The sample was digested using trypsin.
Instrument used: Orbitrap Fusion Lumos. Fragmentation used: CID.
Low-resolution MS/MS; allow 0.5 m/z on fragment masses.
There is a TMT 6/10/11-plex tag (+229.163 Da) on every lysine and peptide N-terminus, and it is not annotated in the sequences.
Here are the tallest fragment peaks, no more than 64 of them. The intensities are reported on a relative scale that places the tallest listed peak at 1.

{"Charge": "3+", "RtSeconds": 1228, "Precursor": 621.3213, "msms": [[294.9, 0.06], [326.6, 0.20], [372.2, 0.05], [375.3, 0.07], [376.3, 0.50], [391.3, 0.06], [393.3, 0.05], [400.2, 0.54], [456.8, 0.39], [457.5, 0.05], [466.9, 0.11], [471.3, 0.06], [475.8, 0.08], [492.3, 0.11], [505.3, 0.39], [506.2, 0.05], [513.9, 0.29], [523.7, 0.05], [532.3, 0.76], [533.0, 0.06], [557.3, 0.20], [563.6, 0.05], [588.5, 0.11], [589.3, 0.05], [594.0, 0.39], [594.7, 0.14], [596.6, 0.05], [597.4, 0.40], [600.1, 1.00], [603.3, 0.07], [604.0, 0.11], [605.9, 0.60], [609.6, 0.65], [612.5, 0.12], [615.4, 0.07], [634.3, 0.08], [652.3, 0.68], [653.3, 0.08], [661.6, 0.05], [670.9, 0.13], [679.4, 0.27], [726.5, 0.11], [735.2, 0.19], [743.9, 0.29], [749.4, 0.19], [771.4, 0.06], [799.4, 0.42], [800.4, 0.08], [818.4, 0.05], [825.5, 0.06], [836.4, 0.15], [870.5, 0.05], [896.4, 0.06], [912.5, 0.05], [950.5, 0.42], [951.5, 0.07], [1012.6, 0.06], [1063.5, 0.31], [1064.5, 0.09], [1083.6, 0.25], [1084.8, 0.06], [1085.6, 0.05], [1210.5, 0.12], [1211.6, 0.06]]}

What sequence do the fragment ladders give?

The precursor appears at m/z 621.3213 with charge 3+; its neutral mass is 1860.942 Da.

y ladder, read from the C-terminal end, beginning with water plus a proton (19.018):
y1 376.3: +357.3 = K(+229.16)
y2 505.3: +129.0 = E
y3 652.3: +147.0 = maybe F, or M(+15.99)
y4 799.4: +147.1 = maybe F, or M(+15.99)
y5 912.5: +113.1 = L/I
From: last y ion; to: whole peptide (MH+); difference: 949.4 = a stretch that the mass alone does not identify

The b ions, taken from the N-terminus, build up from a proton (1.007):
b1 393.3: +392.3 = Y with the terminal +229.16
b2 492.3: +99.0 = V
b4 749.4: +257.1 = maybe A + W, or E + Q, or R + T; order not shown
b5 836.4: +87.0 = S
b6 950.5: +114.1 = N
b7 1063.5: +113.0 = L/I
b8 1210.5: +147.0 = maybe F, or M(+15.99)
Final b -> MH+ less water: 633.4 = a stretch that the mass alone does not identify

Sequence with mass gaps: YV<gap 257.1>SNL<gap 147.0><gap 147.0>EK. Read L as L or I.

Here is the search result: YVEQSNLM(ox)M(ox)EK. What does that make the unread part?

- EQ: calculated 257.101, observed 257.1
- M(ox): calculated 147.035, observed 147.0
- M(ox): calculated 147.035, observed 147.0
The peptide's calculated mass is 1860.937 Da.

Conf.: 99%
Peak annotations:
376.3,y1
505.3,y2
652.3,y3
326.6,y3^2
799.4,y4
400.2,y4^2
912.5,y5
456.8,y5^2
513.9,y6^2
557.3,y7^2
393.3,b1
492.3,b2
749.4,b4
836.4,b5
950.5,b6
475.8,b6^2
1063.5,b7
532.3,b7^2
1210.5,b8
605.9,b8^2
679.4,b9^2
743.9,b10^2
634.3,y3-18
726.5,y10-18^2
603.3,b3-18
818.4,b5-18
466.9,b6-18^2
506.2,y2 isotope
653.3,y3 isotope
800.4,y4 isotope
951.5,b6 isotope
1064.5,b7 isotope
1211.6,b8 isotope